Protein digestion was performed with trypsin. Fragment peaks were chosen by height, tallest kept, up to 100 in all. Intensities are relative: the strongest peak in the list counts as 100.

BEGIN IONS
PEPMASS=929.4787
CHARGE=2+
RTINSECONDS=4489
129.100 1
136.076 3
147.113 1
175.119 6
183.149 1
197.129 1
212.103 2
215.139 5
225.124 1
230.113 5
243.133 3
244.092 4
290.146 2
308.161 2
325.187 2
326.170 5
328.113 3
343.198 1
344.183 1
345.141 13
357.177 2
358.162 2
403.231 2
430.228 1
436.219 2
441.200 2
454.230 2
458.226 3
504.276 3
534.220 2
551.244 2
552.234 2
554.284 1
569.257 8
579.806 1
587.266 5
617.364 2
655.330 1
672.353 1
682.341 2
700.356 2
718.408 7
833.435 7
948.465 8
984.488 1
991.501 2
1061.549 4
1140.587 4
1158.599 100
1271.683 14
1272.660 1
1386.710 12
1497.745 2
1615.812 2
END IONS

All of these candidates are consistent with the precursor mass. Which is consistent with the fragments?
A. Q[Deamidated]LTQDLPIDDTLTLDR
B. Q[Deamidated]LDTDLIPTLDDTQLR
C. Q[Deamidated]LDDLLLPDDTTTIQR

(A)

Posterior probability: 99%
Fragment matches: 1158.599 y10; 1271.683 y11; 345.141 internal TQD; 1386.710 y12; 948.465 y8; 569.257 b5-H2O; 718.408 y6; 833.435 y7; 175.119 y1; 587.266 b5; 326.170 b3-H2O; 230.113 internal TQ; 215.139 a2; 244.092 internal QD; 1061.549 y9; 1140.587 y10-H2O; 243.133 b2; 504.276 y4; 458.226 internal LTQD; 682.341 b6-H2O; 1497.745 y13-NH3; 325.187 internal LTQ-H2O; 441.200 internal PIDD; 700.356 b6; 212.103 internal TQ-H2O; 617.364 y5; 403.231 y3; 454.230 b4-H2O; 290.146 y2; 357.177 internal QDL; 1615.812 y14; 672.353 a6; 225.124 b2-H2O; 655.330 internal PIDDTL; 344.183 b3; 343.198 internal LTQ; 579.806 y10 2+